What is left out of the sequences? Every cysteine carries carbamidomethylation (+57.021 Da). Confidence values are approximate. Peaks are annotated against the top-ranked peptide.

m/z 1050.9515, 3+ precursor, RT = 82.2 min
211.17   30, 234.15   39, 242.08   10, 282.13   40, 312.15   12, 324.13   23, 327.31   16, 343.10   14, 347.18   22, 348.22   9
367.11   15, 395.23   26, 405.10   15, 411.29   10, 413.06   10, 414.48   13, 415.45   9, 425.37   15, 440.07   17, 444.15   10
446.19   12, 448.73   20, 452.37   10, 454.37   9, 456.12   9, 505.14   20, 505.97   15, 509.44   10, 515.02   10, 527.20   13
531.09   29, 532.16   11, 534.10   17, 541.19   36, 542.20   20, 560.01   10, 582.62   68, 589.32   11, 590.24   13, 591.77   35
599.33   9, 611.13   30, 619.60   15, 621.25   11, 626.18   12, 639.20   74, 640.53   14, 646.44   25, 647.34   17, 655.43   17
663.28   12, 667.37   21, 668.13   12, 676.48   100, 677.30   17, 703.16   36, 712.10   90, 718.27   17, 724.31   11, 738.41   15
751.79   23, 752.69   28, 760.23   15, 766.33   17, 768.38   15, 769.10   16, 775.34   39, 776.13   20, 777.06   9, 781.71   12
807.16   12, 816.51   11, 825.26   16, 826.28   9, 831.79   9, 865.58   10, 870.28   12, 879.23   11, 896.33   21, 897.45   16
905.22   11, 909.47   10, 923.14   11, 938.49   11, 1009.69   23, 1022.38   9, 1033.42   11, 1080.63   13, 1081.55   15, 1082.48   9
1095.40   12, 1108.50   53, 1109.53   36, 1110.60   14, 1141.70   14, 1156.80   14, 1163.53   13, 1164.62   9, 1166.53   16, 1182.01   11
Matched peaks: y(2)+ +SK = 234.15, y(3)+ +I = 347.18, y(4)+ +V = 446.19, y(7)+ +GSQ = 718.27, y(8)+ +G = 775.34, y(11)+ +GFE = 1108.50, y(15)++ = 751.79, b(3)+ +LRP = 367.11, b(6)+ +ILM = 724.31, b(8)++ +TA = 448.73, b(9)+ +I = 1009.69, b(10)+ +A = 1080.63, b(10)++ = 541.19, b(11)++ +T = 591.77, b(13)++ +IG = 676.48, b(14)++ +A = 712.10, b(15)++ +L = 768.38, b(20)++ = 1022.38, a(2)+ = 242.08, b(16)++ or b(7)+ = 825.26, y(24)++ or b(11)-H2O+ = 1163.53, y(11)+ isotope = 1109.53
Putative peptide: LRPILMTAIATIGALIPLALGFEGGSQVISK
P(correct): 99%
Other contenders: nothing close
Chemical formula: C145H248N36O39S
Calculated mass: 3149.8250 Da
Error: +2.4 ppm
Share of listed intensity explained: 34%
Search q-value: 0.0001
Protein match: Swarming motility protein SwrC (swrC, O31501)
Residues: 981-1011
Protein's organism: Bacillus subtilis
Order taken from the database: L1-P3, I4-M6, T7-A8, I12-G13, P17-L20, G21-E23, G25-Q27, S30-K31

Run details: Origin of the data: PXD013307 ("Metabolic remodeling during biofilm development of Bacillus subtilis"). The analysed material came from Bacillus subtilis subsp. subtilis NCIB 3610 = ATCC 6051 = DSM 10. Digestion of the proteins employed trypsin. Fragmentation mode: HCD. Fragment masses are of low resolution, good to about 0.5 m/z.